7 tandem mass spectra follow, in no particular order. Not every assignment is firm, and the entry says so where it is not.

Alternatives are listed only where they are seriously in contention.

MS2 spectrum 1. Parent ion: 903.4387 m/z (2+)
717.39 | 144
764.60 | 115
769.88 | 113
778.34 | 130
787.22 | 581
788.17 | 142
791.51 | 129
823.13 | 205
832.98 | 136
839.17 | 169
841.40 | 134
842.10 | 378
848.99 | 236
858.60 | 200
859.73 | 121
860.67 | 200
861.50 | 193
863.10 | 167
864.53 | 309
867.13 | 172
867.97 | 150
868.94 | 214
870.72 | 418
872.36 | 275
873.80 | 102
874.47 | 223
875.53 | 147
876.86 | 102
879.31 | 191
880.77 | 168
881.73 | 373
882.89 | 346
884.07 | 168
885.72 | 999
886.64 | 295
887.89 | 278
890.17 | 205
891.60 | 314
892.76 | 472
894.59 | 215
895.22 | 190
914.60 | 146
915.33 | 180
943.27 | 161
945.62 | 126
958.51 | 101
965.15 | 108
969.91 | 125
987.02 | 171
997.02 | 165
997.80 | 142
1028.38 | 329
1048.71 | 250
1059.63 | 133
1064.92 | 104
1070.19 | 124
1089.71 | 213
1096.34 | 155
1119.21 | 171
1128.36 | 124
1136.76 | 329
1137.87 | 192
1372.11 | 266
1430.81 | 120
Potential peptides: no reliable match

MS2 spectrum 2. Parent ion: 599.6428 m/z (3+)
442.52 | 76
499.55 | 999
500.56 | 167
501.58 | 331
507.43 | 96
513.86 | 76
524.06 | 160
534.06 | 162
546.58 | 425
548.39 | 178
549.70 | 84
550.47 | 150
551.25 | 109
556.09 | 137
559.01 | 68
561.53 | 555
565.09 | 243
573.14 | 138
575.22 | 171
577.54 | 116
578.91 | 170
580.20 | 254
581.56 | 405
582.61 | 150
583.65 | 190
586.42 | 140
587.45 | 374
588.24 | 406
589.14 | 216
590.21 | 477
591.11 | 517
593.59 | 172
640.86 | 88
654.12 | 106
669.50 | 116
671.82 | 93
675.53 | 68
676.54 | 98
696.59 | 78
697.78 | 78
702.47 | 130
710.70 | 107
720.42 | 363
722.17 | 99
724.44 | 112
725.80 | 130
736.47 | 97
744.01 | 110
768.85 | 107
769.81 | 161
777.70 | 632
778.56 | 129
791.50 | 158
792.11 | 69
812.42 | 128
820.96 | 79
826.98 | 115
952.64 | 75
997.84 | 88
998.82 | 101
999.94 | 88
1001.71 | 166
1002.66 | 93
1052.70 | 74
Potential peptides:
1. DKDTGAGGPPSSKPGLANK (confidence 0.55)
Labelled peaks: y10++ (499.55) | y11++ (548.39) | y18+++ (561.53) | b6 (588.24) | y14++ (640.86) | y15++ (669.50) | b8 (702.47) | y17++ (777.70)

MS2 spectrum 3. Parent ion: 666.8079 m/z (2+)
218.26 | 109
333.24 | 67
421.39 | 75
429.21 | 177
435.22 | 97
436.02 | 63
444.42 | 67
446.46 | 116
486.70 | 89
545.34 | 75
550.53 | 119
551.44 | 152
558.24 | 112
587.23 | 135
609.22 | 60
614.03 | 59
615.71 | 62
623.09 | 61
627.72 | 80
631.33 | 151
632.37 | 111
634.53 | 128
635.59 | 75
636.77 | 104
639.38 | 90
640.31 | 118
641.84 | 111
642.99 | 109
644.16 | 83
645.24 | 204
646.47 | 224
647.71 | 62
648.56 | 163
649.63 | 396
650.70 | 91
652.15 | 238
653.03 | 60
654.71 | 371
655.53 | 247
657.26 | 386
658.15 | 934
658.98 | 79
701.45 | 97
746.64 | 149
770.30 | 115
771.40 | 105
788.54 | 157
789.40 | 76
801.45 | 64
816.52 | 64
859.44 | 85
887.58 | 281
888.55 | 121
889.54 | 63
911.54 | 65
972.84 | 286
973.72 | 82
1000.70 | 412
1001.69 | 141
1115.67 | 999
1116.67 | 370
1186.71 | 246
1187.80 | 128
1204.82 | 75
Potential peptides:
1. ASEAEGRSPDGEK (confidence 0.30)
Labelled peaks: y3 (333.24) | p-H2O++ (658.15) | b7 (701.45) | y7 or b8 (788.54) | b10 (1000.70) | b10 M+1 (1001.69) | b12 (1186.71) | b12 M+1 (1187.80)

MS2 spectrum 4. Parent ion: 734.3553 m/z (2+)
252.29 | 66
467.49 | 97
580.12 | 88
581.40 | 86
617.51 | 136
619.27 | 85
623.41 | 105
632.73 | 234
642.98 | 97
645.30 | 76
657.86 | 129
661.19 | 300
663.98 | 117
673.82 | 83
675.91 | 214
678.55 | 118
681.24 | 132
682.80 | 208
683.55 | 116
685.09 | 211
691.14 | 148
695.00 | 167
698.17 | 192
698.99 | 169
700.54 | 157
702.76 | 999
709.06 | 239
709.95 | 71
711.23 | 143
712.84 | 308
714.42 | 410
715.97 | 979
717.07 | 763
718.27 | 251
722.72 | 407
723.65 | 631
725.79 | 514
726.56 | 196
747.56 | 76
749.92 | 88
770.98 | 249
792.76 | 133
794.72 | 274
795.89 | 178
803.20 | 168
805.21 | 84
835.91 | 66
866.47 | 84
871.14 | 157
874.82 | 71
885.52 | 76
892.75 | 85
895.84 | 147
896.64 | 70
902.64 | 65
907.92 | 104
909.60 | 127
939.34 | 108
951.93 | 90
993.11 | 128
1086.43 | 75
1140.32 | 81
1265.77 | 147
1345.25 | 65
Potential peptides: not identified

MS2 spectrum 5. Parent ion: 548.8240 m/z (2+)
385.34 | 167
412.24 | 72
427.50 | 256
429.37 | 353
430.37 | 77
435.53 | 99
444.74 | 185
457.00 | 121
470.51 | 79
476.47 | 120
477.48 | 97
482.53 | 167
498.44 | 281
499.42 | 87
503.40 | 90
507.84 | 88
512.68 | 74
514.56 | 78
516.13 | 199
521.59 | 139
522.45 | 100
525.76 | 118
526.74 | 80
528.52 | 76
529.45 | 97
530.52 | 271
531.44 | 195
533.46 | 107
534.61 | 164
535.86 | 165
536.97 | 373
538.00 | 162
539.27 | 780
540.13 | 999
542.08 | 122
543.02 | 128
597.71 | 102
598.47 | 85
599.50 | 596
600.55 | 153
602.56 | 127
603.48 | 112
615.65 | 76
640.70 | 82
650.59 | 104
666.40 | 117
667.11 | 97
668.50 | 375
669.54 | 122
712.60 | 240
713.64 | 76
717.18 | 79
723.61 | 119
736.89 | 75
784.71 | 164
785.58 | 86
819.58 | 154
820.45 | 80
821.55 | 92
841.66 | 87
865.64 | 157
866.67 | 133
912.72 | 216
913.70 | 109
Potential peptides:
1. IAAEIGLPANK (confidence 0.75)
Labelled peaks: b4 (385.34) | y4 (429.37) | y4 M+1 (430.37) | y9++ (457.00) | a5 (470.51) | b5 (498.44) | b5 M+1 (499.42) | p-H2O++ (540.13) | y6 (599.50) | y6 M+1 (600.55) | b7 (668.50) | b7 M+1 (669.54) | y7 (712.60) | y7 M+1 (713.64) | y8 (841.66) | y9 (912.72) | y9 M+1 (913.70)

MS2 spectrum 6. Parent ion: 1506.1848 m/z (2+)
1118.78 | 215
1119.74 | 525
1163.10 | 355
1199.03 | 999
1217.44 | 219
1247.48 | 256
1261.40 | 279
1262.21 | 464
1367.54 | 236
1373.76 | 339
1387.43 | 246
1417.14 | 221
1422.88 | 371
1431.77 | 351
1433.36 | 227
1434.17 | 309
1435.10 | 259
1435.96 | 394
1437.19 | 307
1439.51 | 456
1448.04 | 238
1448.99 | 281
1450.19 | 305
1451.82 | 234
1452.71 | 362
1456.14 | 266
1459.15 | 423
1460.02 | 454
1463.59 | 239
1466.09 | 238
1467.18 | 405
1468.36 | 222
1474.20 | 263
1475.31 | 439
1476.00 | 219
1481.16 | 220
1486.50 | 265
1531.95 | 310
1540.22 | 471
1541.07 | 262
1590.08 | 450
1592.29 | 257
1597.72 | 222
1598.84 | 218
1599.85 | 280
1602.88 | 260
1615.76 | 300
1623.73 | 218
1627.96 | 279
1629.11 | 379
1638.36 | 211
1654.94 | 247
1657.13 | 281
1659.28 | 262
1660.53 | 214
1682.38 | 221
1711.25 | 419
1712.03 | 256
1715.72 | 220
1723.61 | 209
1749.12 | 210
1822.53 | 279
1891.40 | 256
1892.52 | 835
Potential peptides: unassigned

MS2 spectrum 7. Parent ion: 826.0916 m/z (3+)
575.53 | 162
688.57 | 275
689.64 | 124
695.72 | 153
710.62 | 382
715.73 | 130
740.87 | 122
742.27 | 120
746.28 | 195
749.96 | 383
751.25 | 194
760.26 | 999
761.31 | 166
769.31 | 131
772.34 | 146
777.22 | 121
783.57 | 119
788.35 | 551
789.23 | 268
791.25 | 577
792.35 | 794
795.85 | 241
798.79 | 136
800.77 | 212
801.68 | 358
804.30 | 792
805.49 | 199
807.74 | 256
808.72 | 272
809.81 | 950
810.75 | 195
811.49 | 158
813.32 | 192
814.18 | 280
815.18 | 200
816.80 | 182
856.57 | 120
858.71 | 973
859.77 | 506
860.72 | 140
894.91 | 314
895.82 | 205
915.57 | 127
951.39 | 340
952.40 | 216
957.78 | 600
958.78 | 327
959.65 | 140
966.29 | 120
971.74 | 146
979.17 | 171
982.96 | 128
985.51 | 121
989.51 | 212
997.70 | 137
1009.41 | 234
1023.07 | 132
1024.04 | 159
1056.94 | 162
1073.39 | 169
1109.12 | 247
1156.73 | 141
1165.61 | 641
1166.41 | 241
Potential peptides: not identified

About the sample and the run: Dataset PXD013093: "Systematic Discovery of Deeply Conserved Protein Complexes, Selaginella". Species of origin: Selaginella moellendorffii. The digestion used trypsin. Data were collected on Orbitrap Fusion Lumos. Expect fragment mass errors of up to 0.5 m/z.